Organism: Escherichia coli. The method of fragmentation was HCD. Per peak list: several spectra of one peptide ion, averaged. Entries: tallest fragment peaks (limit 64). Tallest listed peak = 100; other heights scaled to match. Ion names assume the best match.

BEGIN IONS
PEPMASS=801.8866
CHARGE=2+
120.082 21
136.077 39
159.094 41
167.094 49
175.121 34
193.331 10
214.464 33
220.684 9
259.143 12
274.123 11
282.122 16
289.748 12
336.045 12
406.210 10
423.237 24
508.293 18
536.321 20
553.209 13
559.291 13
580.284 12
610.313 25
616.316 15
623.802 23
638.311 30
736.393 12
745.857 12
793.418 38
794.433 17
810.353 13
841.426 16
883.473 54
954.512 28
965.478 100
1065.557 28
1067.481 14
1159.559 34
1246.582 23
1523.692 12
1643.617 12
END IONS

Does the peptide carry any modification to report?
Yes, the peptide bears carbamidomethylation on H5.

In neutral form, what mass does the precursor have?
Result 1601.759 Da; calc: (m/z − 1.00728) × 2.

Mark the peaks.
ion	m/z
y1 +R	175.121
y3 +FT	423.237
y4 +I	536.321
y6 +QE	793.418
y8 +GD	965.478
y9 +H(+57.02)	1159.559
y9++	580.284
y10 +S	1246.582
y10++	623.802
b5	638.311
b7 +GD	810.353
b9 +QE	1067.481
y2-NH3	259.143
y3-NH3	406.210
a5	610.313
int WS	274.123
int SH(+57.02)	282.122
imm F	120.082
imm W	159.094
y6 M+1	794.433

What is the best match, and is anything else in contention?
{"LGWSH(+57.02)GDQEIFTR": 0.99}

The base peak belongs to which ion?
The m/z 965.478 peak is y8, meaning the last 8 residues (GDQEIFTR), charge 1+.

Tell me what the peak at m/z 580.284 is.
m/z 580.284, ion y9++, the last 9 residues (HGDQEIFTR), charge 2+.